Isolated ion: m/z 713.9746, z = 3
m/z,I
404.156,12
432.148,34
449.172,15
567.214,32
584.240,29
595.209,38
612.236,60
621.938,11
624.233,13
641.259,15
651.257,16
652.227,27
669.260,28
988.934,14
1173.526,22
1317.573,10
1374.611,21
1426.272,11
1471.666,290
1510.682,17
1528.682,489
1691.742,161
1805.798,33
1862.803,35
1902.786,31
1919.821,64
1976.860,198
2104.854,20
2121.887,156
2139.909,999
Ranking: {"YGGGNYGPGGSGGSGGYGGRSRY": 0.90}
Modifications: none | Chemical formula: C90H126N30O32 | Mass error: -6.3 ppm | Bonds covered: 10 of 22 | Source protein: Heterogeneous nuclear ribonucleoproteins A2/B1 (HNRNPA2B1, P22626) | Position in protein: 331-353 | Observed mass: 2138.902 Da | Order not shown by the fragments: G10-S11, G12-Y23
What each peak is: 1173.526 [y12+], 1317.573 [y14+], 1374.611 [y15+], 1471.666 [y16+], 1528.682 [y17+], 1691.742 [y18+], 1805.798 [y19+], 1862.803 [y20+], 1919.821 [y21+], 1976.860 [y22+], 988.934 [y22++], 449.172 [b5+], 612.236 [b6+], 669.260 [b7+], 1510.682 [y17-H2O+], 1902.786 [y21-NH3+], 432.148 [b5-NH3+], 595.209 [b6-NH3+], 651.257 [b7-H2O+], 652.227 [b7-NH3+], 584.240 [a6+], 641.259 [a7+], 2139.909 [parent+]

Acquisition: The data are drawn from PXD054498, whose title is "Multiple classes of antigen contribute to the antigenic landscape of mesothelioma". The specimen is from Homo sapiens. Recorded for this sample: material: pleural effusion cells; clinical group: epithelioid malignant pleural mesothelioma; extract: HLA class I peptides (W6/32 immunoprecipitation). Keep in mind that nobody digested this sample with a protease before measuring it. For these measurements the instrument was Bruker Daltonics timsTOF series.